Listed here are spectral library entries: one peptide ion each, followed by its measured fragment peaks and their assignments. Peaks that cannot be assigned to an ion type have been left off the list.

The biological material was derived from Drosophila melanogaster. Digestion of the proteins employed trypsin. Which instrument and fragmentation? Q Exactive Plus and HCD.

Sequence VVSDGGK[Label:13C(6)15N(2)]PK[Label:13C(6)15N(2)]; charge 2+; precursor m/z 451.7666
70.07   8.6 [imm P]
72.08   59.2 [imm V]
137.12   25.4 [y1-H2O+]
155.13   14.3 [y1+]
171.15   100.0 [a2+]
194.14   5.9 [int GK[Label:13C(6)15N(2)]]
199.14   48.4 [b2+]
252.18   4.7 [y2+]
352.70   5.8 [y7++]
366.19   5.4 [int DGGK[Label:13C(6)15N(2)]]
393.23   3.1 [y8-H2O++]
402.23   12.7 [y8++]
502.33   10.7 [y5+]
617.36   6.6 [y6+]
704.39   73.7 [y7+]
803.46   6.5 [y8+]
Confidence: near certain

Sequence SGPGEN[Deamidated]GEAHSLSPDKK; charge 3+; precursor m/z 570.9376
127.09   4.4 [int GP-CO]
129.10   20.3 [y1-H2O+]
130.09   5.9 [y1-NH3+]
145.06   7.8 [b2+]
147.11   12.4 [y1+]
155.08   5.4 [int GP]
213.09   2.6 [int PD]
242.11   2.0 [b3+]
257.20   3.3 [y2-H2O+]
275.21   25.7 [y2+]
284.12   4.6 [int PGE]
299.14   1.9 [b4+]
300.12   2.0 [int SPD]
341.18   3.7 [int PDK]
399.15   5.4 [int PGEN[Deamidated]]
410.17   2.1 [b5-H2O+]
428.18   1.8 [b5+]
456.25   2.9 [y8++]
487.29   4.1 [y4+]
491.77   4.8 [y9++]
522.92   100.0 [y15+++]
541.93   12.8 [y16+++]
564.93   3.6 [p-H2O+++]
574.32   3.8 [y5+]
575.80   1.9 [y11-H2O++]
584.80   8.3 [y11++]
585.22   1.9 [int PGEN[Deamidated]GE]
633.31   2.6 [y12-H2O++]
642.32   12.9 [y12++]
687.40   2.9 [y6+]
697.83   2.9 [y13-H2O++]
706.84   6.9 [y13++]
726.34   4.2 [y14-H2O++]
735.35   32.9 [y14++]
774.44   7.9 [y7+]
774.87   2.0 [y15-H2O++]
775.37   2.2 [y15-H2O++ M+1]
783.87   16.9 [y15++]
812.38   1.9 [y16++]
812.88   2.1 [y16++ M+1]
911.49   1.8 [y8+]
Confidence: near certain